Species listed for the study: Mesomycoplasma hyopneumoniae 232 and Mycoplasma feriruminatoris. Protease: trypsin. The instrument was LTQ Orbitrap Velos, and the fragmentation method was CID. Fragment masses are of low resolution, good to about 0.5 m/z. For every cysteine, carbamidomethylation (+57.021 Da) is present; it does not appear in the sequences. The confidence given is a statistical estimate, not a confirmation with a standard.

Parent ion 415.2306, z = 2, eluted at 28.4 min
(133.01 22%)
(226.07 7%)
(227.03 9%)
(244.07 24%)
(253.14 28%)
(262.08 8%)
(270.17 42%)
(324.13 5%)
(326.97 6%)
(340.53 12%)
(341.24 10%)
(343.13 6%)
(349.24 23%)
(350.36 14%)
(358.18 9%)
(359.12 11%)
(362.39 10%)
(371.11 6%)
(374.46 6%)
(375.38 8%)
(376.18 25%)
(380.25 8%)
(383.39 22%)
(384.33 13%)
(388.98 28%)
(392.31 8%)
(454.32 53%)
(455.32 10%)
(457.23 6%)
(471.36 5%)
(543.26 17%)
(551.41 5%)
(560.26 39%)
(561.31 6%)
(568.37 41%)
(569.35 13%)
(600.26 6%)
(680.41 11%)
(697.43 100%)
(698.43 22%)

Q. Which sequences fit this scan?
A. {"LRLANEN": "very high"}

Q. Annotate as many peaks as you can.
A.
| m/z | ion |
|---|---|
| 697.43 | b6 |
| 454.32 | b4 |
| 270.17 | b2 |
| 568.37 | b5 |
| 560.26 | y5 |
| 253.14 | b2-NH3 |
| 376.18 | y3 |
| 244.07 | y2-H2O |
| 349.24 | b6++ |
| 133.01 | y1 |
| 698.43 | b6 13C |
| 383.39 | b3 |
| 543.26 | y5-NH3 |
| 569.35 | b5 13C |
| 680.41 | b6-NH3 |
| 359.12 | y3-NH3 |
| 455.32 | b4 13C |
| 358.18 | y3-H2O |
| 262.08 | y2 |
| 561.31 | y5 13C |
| 551.41 | b5-NH3 |

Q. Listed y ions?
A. y1, y2, y3 and y5.

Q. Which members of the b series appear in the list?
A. b2, b3, b4, b5 and b6.